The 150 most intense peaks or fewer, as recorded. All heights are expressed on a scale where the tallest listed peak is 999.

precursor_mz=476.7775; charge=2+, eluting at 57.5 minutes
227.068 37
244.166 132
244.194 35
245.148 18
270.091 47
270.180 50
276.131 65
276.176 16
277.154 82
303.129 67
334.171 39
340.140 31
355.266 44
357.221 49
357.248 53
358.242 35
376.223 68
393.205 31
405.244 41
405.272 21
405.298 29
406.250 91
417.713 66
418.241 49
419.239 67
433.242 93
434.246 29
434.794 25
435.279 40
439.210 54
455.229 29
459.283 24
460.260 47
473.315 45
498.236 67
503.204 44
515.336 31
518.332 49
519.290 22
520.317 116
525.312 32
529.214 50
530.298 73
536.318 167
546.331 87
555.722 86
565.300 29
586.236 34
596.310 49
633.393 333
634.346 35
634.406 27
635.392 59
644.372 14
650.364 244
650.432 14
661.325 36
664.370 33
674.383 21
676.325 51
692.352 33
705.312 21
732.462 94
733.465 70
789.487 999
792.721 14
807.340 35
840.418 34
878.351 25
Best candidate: YGVIYLPK [high]
Modified residues: none; Formula: C48H73N9O11; Theoretical neutral mass: 951.5430 Da; Precursor mass error: -2.6 ppm; Bonds covered: 6 of 7; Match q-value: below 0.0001; Precursor neutral mass: 951.540 Da; Stretches of unproven order: P7-K8
Ion assignments:
- y2, 244.166
- y3, 357.248
- y4, 520.317
- y5, 633.393
- y6, 732.462
- y7, 789.487
- b4, 433.242
- b5, 596.310
- int GVI, 270.180
- int VIY, 376.223
- b4 13C, 434.246
- y6 13C, 733.465

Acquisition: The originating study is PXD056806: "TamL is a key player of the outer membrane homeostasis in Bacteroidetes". Material from Flavobacterium johnsoniae was analysed. Digest: trypsin. Instrument of acquisition: timsTOF Pro.